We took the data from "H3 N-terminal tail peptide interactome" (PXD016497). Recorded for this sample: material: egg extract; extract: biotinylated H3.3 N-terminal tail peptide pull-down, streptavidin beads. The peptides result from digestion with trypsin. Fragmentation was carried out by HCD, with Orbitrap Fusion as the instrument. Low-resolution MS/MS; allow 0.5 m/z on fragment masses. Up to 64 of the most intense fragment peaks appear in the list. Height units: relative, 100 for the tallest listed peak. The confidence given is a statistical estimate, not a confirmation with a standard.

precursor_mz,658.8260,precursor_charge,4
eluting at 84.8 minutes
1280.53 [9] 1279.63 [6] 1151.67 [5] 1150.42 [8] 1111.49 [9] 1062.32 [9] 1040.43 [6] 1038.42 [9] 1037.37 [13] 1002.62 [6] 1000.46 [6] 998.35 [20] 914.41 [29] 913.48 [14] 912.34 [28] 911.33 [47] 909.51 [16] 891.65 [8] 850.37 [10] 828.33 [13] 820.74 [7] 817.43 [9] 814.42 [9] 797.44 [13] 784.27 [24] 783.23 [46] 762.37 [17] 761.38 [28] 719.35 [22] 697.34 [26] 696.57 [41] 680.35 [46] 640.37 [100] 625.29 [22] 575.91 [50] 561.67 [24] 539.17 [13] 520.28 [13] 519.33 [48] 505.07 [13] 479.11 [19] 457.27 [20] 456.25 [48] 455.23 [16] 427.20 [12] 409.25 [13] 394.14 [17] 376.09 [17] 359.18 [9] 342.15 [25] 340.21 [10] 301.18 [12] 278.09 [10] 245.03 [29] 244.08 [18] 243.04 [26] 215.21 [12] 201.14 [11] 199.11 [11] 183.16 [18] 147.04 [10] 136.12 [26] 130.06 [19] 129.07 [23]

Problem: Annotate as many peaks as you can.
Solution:
  129.07 y1-H2O
  136.12 imm Y
  147.04 y1
  215.21 b3 2+
  278.09 y2
  301.18 b2
  340.21 b5 2+
  409.25 y3
  455.23 b7 2+
  456.25 y7 2+
  519.33 b8 2+
  575.91 b9 2+
  640.37 b10 2+
  696.57 b11 2+
  761.38 b12 2+
  797.44 y6-NH3
  814.42 y6
  891.65 b7-H2O
  909.51 b7
  911.33 y7
  912.34 y7 isotope
  998.35 y8
  1037.37 b8
  1038.42 b8 isotope
  1111.49 y9
  1150.42 b9
  1279.63 b10

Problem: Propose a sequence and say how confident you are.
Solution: YHQHLTEQLELELSPLEYMMK - near certain, 99%

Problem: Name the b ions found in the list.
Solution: b2, b3, b5, b7, b8, b9, b10, b11 and b12.